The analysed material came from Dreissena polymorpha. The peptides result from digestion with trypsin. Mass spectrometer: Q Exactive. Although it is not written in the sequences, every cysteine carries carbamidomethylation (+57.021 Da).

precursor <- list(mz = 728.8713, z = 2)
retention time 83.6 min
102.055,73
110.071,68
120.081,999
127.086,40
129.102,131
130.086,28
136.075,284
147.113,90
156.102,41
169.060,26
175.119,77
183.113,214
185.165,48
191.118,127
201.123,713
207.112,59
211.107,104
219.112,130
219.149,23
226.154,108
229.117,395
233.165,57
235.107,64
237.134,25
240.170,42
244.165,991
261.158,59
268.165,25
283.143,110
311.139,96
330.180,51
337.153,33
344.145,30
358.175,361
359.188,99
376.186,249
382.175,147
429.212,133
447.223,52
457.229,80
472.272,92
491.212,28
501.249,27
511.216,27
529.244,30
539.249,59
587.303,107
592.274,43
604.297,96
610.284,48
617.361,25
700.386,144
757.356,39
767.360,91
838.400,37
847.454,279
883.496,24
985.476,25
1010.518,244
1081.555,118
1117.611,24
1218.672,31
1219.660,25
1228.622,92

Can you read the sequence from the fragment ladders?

The uncharged mass of the precursor at m/z 728.8713 (2+) is 1455.728 Da.

y ladder, read from the C-terminal end, beginning with water plus a proton (19.018):
y1 147.113: +128.095 = K
y2 244.165: +97.052 = P
y3 359.188: +115.023 = D
y4 472.272: +113.084 = L/I
y5 587.303: +115.031 = D
y6 700.386: +113.083 = L/I
y7 847.454: +147.068 = F
y8 1010.518: +163.064 = Y
y9 1081.555: +71.037 = A
y10 1228.622: +147.067 = F
How far from the last y ion to MH+? 228.11 = a gap that fits D + L/I, or E + V (order open)

The b ions, taken from the N-terminus, build up from a proton (1.007):
b2 229.117: +228.110 = a gap that fits D + L/I, or E + V, or M + P (order open)
b3 376.186: +147.069 = F
b4 447.223: +71.037 = A
b5 610.284: +163.061 = Y
b6 757.356: +147.072 = F

From these steps alone: <gap 228.110>FAYFLDLDPK. L is written for L/I.

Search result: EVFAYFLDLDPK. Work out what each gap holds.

- EV: calculated 228.111, observed 228.110
Whole peptide: calculated 1455.729 Da, measured 1455.728.

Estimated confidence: firm
Marked peaks: 102.055 = a1 | 120.081 = imm(F) | 129.102 = y1-H2O | 130.086 = y1-NH3 | 136.075 = imm(Y) | 147.113 = y1 | 191.118 = internal FA-CO | 201.123 = a2 | 207.112 = internal AY-CO | 211.107 = b2-H2O | 219.112 = internal FA | 226.154 = y2-H2O | 229.117 = b2 | 233.165 = internal FL-CO | 235.107 = internal AY | 244.165 = y2 | 261.158 = internal FL | 283.143 = internal YF-CO | 311.139 = internal YF | 344.145 = internal DLD | 358.175 = b3-H2O | 359.188 = y3 | 376.186 = b3 | 382.175 = internal FAY | 429.212 = b4-H2O | 447.223 = b4 | 457.229 = internal LDLD | 472.272 = y4 | 529.244 = internal FAYF | 539.249 = internal YFLD | 587.303 = y5 | 592.274 = b5-H2O | 610.284 = b5 | 700.386 = y6 | 757.356 = b6 | 847.454 = y7 | 1010.518 = y8 | 1081.555 = y9 | 1228.622 = y10